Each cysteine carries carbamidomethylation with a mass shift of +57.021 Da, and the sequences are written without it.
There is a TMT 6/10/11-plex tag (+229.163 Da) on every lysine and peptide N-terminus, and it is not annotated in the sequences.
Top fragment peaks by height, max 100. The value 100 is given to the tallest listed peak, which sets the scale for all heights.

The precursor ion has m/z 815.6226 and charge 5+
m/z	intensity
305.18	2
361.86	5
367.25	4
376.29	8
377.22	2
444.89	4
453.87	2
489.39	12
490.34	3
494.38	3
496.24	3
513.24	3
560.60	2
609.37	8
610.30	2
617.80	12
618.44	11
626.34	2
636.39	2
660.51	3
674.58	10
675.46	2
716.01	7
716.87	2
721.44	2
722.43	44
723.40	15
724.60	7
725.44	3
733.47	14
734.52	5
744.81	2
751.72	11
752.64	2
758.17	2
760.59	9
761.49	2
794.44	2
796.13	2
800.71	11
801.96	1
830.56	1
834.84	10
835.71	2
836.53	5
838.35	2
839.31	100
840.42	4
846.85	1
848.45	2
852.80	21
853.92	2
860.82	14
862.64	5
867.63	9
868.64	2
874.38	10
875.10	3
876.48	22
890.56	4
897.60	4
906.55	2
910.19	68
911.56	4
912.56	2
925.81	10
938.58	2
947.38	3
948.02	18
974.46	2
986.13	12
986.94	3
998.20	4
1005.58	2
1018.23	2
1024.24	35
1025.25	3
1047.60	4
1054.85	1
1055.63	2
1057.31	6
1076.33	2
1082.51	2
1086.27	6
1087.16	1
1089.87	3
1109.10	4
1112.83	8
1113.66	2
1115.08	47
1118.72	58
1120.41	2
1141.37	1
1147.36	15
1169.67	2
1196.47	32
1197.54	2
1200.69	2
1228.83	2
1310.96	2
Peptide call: HELLPSVNDITAVGPAHFYATNDHYFSDPFLK - 0.99
Modified residues: only the fixed ones; Monoisotopic mass: 4073.0729 Da; Share of listed intensity explained: 45%; Backbone bonds with an ion: 15 of 31; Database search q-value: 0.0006; Protein match: Serum paraoxonase/arylesterase 2 (PON2, Q15165); Protein positions: 160-191; Taxon: Homo sapiens; Neutral mass: 4073.077 Da
Peak labels:
  376.29 y1
  489.39 y2
  733.47 y4
  848.45 y5
  800.71 y18^3
  852.80 y20^3
  876.48 y21^3
  910.19 y22^3
  986.13 y24^3
  1024.24 y25^3
  1118.72 y28^3
  367.25 b1
  496.24 b2
  609.37 b3
  722.43 b4
  361.86 b4^2
  617.80 b9^2
  674.58 b10^2
  760.59 b12^2
  377.22 y1 isotope
  490.34 y2 isotope
  610.30 b3 isotope
  723.40 b4 isotope
  734.52 y4 isotope

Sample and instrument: Organism(s): Homo sapiens. Experimental condition: fraction: 18. Cleaved with trypsin. Instrument = Orbitrap Fusion Lumos; fragmentation = CID. Low-resolution MS/MS; allow 0.5 m/z on fragment masses.